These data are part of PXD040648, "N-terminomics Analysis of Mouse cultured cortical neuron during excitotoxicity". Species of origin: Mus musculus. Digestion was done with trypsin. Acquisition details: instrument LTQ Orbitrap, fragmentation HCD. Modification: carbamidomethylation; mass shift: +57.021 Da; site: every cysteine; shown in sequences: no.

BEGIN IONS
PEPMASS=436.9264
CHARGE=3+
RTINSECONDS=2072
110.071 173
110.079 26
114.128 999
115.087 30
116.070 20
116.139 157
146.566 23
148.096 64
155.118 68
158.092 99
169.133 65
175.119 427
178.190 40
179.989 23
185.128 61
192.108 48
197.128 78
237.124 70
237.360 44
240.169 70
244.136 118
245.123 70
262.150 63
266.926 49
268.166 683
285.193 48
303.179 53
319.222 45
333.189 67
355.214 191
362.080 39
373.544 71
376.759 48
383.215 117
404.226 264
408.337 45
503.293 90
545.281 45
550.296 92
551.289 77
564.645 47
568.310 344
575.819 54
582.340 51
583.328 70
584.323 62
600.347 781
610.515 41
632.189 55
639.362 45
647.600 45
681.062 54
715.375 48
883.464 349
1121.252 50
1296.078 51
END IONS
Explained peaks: 114.128 a1 | 600.347 y6 | 268.166 int. PVA | 175.119 y1 | 883.464 y9 | 404.226 y4 | 355.214 b6++ | 158.092 y1-NH3 | 503.293 y5 | 197.128 int. PV | 245.123 y2-NH3 | 333.189 y3 | 169.133 int. PV-CO | 262.150 y2 | 584.323 y11++ | 575.819 y11-NH3++ | 582.340 y6-H2O | 715.375 y7 | 285.193 int. QK(me2)
Candidates, best first:
1. (me2)-LQK(me2)PADPVAASR 0.90
Modifications: dimethylation on the N-terminus and dimethylation on K3; Elemental formula: C58H101N17O17; Theoretical neutral mass: 1307.7561 Da; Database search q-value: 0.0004; Protein: Zinc finger CCCH domain-containing protein 4 (Zc3h4, Q6ZPZ3); Position in protein: 1083-1094; Taxon: Mus musculus; Precursor neutral mass: 1307.757 Da